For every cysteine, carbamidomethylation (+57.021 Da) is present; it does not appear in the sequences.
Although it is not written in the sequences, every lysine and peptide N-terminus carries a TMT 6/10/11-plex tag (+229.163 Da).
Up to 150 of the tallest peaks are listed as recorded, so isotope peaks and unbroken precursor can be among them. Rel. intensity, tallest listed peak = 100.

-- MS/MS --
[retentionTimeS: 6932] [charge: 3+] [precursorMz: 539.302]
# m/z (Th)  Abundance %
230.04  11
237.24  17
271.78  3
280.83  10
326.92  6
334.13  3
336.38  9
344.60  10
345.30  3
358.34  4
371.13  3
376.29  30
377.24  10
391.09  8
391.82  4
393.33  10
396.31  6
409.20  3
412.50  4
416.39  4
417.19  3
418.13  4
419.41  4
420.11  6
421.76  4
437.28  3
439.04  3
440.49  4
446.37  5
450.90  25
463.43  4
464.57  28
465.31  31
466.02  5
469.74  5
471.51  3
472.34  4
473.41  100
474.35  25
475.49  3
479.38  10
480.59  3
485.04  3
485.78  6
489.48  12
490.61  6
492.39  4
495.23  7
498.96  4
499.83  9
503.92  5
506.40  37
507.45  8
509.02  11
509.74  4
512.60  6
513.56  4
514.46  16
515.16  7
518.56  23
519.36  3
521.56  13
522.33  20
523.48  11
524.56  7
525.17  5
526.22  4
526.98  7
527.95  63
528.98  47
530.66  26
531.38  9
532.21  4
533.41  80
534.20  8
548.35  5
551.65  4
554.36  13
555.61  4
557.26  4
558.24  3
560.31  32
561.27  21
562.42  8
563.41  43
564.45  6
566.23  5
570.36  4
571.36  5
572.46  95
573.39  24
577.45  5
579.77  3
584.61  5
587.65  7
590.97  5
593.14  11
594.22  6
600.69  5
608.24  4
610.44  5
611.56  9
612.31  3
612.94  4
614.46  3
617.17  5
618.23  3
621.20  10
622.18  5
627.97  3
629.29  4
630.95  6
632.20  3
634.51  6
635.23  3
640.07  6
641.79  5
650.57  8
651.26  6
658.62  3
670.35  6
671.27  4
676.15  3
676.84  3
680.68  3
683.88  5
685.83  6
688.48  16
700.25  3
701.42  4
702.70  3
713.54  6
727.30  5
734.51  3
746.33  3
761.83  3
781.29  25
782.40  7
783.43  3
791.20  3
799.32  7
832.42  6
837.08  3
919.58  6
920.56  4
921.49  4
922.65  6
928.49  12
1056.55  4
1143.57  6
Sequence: LQM[Oxidation]YFQSPK (near certain, 99%)
PTMs: oxidation on M3
Theoretical neutral mass: 1614.8845 Da
Matched intensity: 37%
From protein: Protein mono-ADP-ribosyltransferase PARP14 (PARP14, Q460N5)
Residues: 27-35
Species: Homo sapiens
Observed mass: 1614.884 Da
Stretches of unproven order: L1-M3
Ion assignments: y2++ (237.24), y3++ (280.83), y4++ (344.60), y1 (376.29), y1 M+1 (377.24), b5++ (464.57), y2 (473.41), y2 M+1 (474.35), y6++ (499.83), p-H2O+++ (533.41), y3 (560.31), b7-H2O++ (563.41), b7++ (572.46), b8++ (621.20), y4 (688.48), b4 (781.29), b4 M+1 (782.40), b5 (928.49), b6 (1056.55), b7 (1143.57)

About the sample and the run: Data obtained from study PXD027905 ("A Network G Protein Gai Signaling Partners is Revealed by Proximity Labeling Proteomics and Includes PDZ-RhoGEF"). The sample originates from Homo sapiens. Proteolysis was carried out with trypsin. Instrument = Orbitrap Fusion; fragmentation = CID. Expect fragment mass errors of up to 0.5 m/z.